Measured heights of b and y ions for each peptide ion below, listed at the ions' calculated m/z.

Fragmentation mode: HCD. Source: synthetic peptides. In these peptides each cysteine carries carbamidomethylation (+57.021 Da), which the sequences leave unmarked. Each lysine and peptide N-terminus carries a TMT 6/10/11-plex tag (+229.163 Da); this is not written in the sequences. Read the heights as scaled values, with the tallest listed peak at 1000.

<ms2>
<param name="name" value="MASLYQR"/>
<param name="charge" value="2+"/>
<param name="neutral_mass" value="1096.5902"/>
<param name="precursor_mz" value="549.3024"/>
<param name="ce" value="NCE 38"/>
<productMz>175.119 303.178 361.211 432.248 466.241 519.280 579.325 632.364 666.357 737.394 795.427 923.486</productMz>
<height>980 90 310 230 90 870 70 1000 130 330 350 170</height>
<assignment>"y1" "y2" "b1" "b2" "y3" "b3" "y4" "b4" "y5" "y6" "b5" "b6"</assignment>
</ms2>

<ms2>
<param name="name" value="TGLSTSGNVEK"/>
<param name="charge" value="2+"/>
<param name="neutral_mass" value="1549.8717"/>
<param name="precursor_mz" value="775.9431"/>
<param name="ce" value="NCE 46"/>
<productMz>331.218 376.276 388.239 501.323 505.318 588.355 604.387 689.403 718.430 775.451 776.435 833.457 862.483 947.500 963.531 1046.568 1050.563 1175.611 1220.668</productMz>
<height>570 730 1000 560 360 370 130 130 50 90 140 110 80 250 40 30 40 20 10</height>
<assignment>"b1" "y1" "b2" "b3" "y2" "b4" "y3" "b5" "y4" "y5" "b6" "b7" "y6" "b8" "y7" "b9" "y8" "b10" "y10"</assignment>
</ms2>

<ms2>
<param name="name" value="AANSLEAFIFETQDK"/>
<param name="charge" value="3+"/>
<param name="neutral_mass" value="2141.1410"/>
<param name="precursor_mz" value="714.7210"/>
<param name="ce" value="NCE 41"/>
<productMz>301.207 372.244 376.276 486.287 491.303 555.306 573.319 619.361 686.403 720.409 815.446 849.452 886.483 996.520 1033.552</productMz>
<height>110 80 820 150 460 150 680 250 390 340 790 160 1000 200 370</height>
<assignment>"b1" "b2" "y1" "b3" "y2" "y7^2+" "b4" "y3" "b5" "y4" "b6" "y5" "b7" "y6" "b8"</assignment>
</ms2>